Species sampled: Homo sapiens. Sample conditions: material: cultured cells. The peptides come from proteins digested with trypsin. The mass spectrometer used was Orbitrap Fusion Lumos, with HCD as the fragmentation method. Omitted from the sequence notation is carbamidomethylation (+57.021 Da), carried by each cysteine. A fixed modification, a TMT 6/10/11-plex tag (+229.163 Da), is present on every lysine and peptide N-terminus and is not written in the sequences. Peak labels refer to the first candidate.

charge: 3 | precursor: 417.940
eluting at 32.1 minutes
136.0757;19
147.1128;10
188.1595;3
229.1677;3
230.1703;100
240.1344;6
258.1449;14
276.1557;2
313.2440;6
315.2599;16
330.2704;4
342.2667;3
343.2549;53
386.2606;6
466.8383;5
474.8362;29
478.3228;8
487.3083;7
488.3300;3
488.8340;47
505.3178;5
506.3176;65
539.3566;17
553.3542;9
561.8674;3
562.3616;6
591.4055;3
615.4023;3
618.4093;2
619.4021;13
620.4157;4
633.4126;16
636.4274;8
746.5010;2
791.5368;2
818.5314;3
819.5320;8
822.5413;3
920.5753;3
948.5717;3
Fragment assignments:
- whole tag, 230.17
- b2, 506.32
- b1, 343.25
- Y immonium, 136.08
- a1, 315.26
- y4, 633.41
- internal-GLS, 258.14
- b3, 619.40
- a2, 478.32
- internal-GLS-H2O, 240.13
- a3, 591.41
- y4-H2O, 615.40
- y5, 746.50
Call: IYLGLSK
Confidence: leaning